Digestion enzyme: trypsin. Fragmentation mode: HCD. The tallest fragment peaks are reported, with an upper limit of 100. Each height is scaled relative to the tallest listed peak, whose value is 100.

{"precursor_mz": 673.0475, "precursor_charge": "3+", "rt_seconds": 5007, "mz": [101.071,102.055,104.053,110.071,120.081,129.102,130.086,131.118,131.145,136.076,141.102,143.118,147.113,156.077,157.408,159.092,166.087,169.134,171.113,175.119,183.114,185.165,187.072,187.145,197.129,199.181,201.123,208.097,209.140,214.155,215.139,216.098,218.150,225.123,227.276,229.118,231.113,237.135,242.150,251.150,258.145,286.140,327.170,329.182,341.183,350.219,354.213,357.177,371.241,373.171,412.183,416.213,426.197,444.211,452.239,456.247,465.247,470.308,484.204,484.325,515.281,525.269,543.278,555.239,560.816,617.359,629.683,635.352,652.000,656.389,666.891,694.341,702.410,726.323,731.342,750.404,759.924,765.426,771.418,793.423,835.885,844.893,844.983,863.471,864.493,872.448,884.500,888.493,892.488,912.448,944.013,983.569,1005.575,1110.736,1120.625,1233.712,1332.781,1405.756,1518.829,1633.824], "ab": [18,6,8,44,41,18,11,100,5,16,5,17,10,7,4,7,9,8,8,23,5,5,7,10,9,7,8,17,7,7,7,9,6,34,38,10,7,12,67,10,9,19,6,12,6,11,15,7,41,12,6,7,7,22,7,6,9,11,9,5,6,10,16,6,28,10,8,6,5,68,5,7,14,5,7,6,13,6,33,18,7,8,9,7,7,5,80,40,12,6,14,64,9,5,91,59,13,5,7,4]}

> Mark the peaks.
175.119 → y1 +R
371.241 → y3 +PV
470.308 → y4 +V
656.389 → y5 +W
771.418 → y6 +D
884.500 → y7 +L
983.569 → y8 +V
1120.625 → y9 +H
560.816 → y9^2+
1233.712 → y10 +L
617.359 → y10^2+
1332.781 → y11 +V
666.891 → y11^2+
702.410 → y12^2+ +A
759.924 → y13^2+ +D
844.983 → y15^2+ +GI
888.493 → y16^2+ +S
635.352 → y17^3+ +Q
242.150 → b2 +LQ
329.182 → b3 +S
354.213 → y3-17
944.013 → y17-17^2+
225.123 → b2-17
863.471 → b16-18^2+
214.155 → a2
143.118 → int GI-28
169.134 → int VP-28
171.113 → int GI
187.072 → int DA
197.129 → int VP
201.123 → int ID-28
209.140 → int HV-28
216.098 → int QS
229.118 → int ID
237.135 → int HV
251.150 → int LH
258.145 → int SGI
286.140 → int GID
350.219 → int VLH
357.177 → int GIDA
373.171 → int SGID
465.247 → int HVLD
101.071 → imm(Q)
110.071 → imm(H)
159.092 → imm(W)

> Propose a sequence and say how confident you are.
LQSGIDAVLHVLDWVPVR - confident, 99%